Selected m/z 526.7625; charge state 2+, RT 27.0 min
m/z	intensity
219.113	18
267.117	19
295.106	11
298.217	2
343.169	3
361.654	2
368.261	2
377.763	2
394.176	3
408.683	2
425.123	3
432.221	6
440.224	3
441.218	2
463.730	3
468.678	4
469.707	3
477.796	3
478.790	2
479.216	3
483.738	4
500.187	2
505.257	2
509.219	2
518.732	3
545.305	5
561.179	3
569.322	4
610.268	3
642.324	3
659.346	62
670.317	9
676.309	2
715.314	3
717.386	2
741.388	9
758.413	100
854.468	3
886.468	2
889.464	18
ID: YMVNLEQR - high
Mods: none | Chemical formula: C45H73N13O14S | Calculated monoisotopic mass: 1051.5121 Da | Precursor mass error: -1.5 ppm | Intensity explained: 70% | Source protein: NAD-specific glutamate dehydrogenase GdhZ (gdhZ, A0A0H3C571) | Protein's organism: Caulobacter vibrioides
Labelled peaks:
758.41  y6
659.35  y5
267.12  a2
889.46  y7
295.11  b2
741.39  y6-NH3
432.22  y3
545.31  y4
642.32  y5-NH3
394.18  b3

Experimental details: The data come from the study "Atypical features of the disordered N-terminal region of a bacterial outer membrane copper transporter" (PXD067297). Species of origin: Caulobacter vibrioides NA1000. Sample conditions: strain: NA1000; medium: PYE. The peptides come from proteins digested with trypsin. Instrument used: timsTOF Pro.